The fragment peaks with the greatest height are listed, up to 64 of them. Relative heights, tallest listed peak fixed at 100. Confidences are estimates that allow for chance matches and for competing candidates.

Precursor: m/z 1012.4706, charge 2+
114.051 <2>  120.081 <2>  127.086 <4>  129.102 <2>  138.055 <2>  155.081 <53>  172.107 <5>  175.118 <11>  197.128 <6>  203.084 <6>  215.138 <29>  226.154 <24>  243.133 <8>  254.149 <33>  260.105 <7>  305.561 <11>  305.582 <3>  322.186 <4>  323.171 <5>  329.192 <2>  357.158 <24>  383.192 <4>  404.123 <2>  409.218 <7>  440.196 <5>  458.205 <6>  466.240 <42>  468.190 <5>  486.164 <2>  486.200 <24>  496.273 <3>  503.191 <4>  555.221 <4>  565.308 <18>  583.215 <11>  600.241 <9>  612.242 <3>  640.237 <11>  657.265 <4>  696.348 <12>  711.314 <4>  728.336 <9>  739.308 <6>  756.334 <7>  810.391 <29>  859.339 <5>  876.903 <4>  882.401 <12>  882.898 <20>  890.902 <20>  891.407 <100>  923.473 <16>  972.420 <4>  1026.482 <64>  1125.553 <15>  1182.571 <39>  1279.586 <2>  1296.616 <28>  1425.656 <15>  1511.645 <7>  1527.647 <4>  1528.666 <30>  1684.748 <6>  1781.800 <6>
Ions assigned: 120.081 -> immonium F | 127.086 -> internal-PG-CO | 155.081 -> internal-PG | 175.118 -> y1 | 203.084 -> internal-VC | 215.138 -> a2 | 243.133 -> b2 | 254.149 -> internal-PGV | 260.105 -> internal-GVC | 322.186 -> y2 | 357.158 -> internal-PGVC | 404.123 -> internal-CENG | 409.218 -> y3 | 466.240 -> y4 | 486.200 -> internal-PGVCE | 496.273 -> b5 | 565.308 -> y5 | 600.241 -> internal-PGVCEN | 696.348 -> y6 | 810.391 -> y7 | 882.401 -> y17-H2O²⁺ | 882.898 -> y17-NH3²⁺ | 891.407 -> y17²⁺ | 923.473 -> y8 | 1026.482 -> y9 | 1125.553 -> y10 | 1182.571 -> y11 | 1279.586 -> y12-NH3 | 1296.616 -> y12 | 1425.656 -> y13 | 1511.645 -> y14-NH3 | 1528.666 -> y14 | 1684.748 -> y16 | 1781.800 -> y17
Top hit: EIPGVCENGVCINMVGSFR [99%]
Mods: none
Elemental formula: C85H138N24O27S3
Monoisotopic mass: 2022.9325 Da
Explained intensity: 79%
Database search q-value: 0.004
Source protein: Fibrillin-1 (Fbn1, Q61554)
Residues: 1774-1792
Organism: Mus musculus
Order not shown by the fragments: E1-I2, G4-V5

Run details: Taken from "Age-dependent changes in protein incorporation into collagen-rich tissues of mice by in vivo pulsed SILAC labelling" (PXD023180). The sample material stems from Mus musculus. The sample: treatment: pulsed SILAC heavy lysine diet. Proteins were digested with trypsin. The fragmentation method was HCD.